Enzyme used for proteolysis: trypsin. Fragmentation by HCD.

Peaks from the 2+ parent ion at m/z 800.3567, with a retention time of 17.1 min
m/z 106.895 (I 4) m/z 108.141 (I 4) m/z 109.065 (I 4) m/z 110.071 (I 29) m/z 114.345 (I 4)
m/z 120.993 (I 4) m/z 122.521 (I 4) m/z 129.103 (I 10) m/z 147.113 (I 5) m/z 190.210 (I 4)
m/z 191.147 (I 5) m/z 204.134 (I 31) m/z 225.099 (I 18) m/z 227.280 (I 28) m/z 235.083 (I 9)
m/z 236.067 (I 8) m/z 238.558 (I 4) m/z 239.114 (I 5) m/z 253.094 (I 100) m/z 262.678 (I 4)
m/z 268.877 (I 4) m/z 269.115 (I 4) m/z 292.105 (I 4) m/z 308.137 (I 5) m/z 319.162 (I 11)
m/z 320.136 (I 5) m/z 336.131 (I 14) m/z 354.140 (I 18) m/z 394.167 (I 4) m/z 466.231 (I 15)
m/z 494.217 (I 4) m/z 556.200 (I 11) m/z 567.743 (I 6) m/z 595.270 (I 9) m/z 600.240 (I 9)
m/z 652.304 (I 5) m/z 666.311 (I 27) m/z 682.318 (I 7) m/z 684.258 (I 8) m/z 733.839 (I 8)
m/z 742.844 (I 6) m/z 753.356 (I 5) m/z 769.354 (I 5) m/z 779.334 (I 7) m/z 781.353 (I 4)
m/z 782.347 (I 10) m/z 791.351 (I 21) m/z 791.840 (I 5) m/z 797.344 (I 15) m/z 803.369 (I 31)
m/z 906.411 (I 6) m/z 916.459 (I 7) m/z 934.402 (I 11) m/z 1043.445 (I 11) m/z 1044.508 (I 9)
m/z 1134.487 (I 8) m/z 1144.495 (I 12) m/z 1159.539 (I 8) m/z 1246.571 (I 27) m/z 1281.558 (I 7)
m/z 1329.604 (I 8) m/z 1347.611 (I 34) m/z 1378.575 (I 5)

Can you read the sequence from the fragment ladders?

Precursor m/z 800.3567 at 2+ works out to 1598.699 Da neutral mass.

y ladder as read from the C-terminus, with water plus a proton (19.018) as the base:
y1 147.113: +128.095 = K
y2 204.134: +57.021 = G
y3 319.162: +115.028 = D
y4 466.231: +147.069 = F
y5 595.270: +129.039 = E
y6 666.311: +71.041 = A
y7 803.369: +137.058 = H
y8 916.459: +113.090 = L/I
y9 1044.508: +128.049 = Q
y10 1159.539: +115.031 = D
y11 1246.571: +87.032 = S
y12 1347.611: +101.040 = T
Last y -> MH+ (whole peptide): 252.10 = possibly D + H

b series (read from the N-terminus; start 1.007, a proton):
b2 253.094: +252.087 = possibly D + H
b3 354.140: +101.046 = T
b5 556.200: +202.060 = possibly A + M, or C + V, or D + S
b6 684.258: +128.058 = Q
b7 797.344: +113.086 = L/I
b8 934.402: +137.058 = H
b10 1134.487: +200.085 = possibly A + E
b11 1281.558: +147.071 = F
Between the last b ion and the whole peptide (MH+ - H2O): 300.14 = possibly H + Y, or N + W

Sequence with mass gaps: <252.087>TSDQLHAEFDGK. L = Leu or Ile.

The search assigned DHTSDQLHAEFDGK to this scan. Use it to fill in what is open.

The gap of 252.087 is DH, calculated 252.086.
Its calculated mass is 1598.696 Da, and the precursor gives 1598.699.

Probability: 99%
Ions assigned: [(147.113, "y1"), (204.134, "y2"), (319.162, "y3"), (466.231, "y4"), (595.270, "y5"), (666.311, "y6"), (803.369, "y7"), (916.459, "y8"), (1044.508, "y9"), (1159.539, "y10"), (1246.571, "y11"), (1347.611, "y12"), (742.844, "y13++"), (253.094, "b2"), (354.140, "b3"), (556.200, "b5"), (684.258, "b6"), (797.344, "b7"), (934.402, "b8"), (1134.487, "b10"), (567.743, "b10++"), (1281.558, "b11"), (129.103, "y1-H2O"), (1329.604, "y12-H2O"), (733.839, "y13-H2O++"), (235.083, "b2-H2O"), (336.131, "b3-H2O"), (779.334, "b7-H2O"), (494.217, "b9-H2O++"), (1378.575, "b12-H2O"), (225.099, "a2"), (769.354, "a7"), (906.411, "a8"), (791.351, "prec-H2O++"), (791.840, "prec-NH3++"), (239.114, "internal-HT"), (110.071, "immonium H")]